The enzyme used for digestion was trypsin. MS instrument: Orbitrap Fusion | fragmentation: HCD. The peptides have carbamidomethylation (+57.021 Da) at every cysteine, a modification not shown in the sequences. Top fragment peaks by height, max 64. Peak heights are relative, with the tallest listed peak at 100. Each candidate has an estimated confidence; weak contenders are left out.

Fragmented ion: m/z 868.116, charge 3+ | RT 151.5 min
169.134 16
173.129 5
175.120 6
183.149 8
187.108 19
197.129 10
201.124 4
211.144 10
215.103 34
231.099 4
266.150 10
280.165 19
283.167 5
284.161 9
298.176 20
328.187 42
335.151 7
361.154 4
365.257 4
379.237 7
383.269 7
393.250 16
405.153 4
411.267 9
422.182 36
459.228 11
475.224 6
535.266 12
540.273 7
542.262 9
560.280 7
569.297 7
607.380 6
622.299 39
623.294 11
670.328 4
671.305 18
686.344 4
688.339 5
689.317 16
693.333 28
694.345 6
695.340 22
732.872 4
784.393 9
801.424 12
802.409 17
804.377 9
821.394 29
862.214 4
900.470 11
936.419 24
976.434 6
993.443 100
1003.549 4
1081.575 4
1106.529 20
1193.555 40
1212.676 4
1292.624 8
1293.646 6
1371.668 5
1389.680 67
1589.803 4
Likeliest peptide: DILMTQTPLSLPVSLGDQASISCR (99%)
Mods: only the fixed ones
Monoisotopic mass: 2601.3142 Da
Intensity explained: 67%
Bonds covered: 15 of 23
Neutral mass: 2601.326 Da
Ion assignments:
- internal-PV-CO, 169.134
- y1, 175.120
- internal-PL-CO, 183.149
- internal-VS, 187.108
- internal-PV, 197.129
- a2, 201.124
- internal-PL, 211.144
- internal-PVS-H2O, 266.150
- internal-PLS-H2O, 280.165
- internal-PVS, 284.161
- internal-PLS, 298.176
- y2, 335.151
- internal-MTQ, 361.154
- y3-NH3, 405.153
- y3, 422.182
- y4, 535.266
- internal-PVSLGD, 569.297
- internal-PLSLPV, 607.380
- y5, 622.299
- y13-H2O++, 686.344
- y6, 693.333
- y13++, 695.340
- y7-NH3, 804.377
- y7, 821.394
- y17++, 900.470
- y8, 936.419
- y9, 993.443
- y10, 1106.529
- y11, 1193.555
- y12, 1292.624
- y13-H2O, 1371.668
- y13, 1389.680
- y15, 1589.803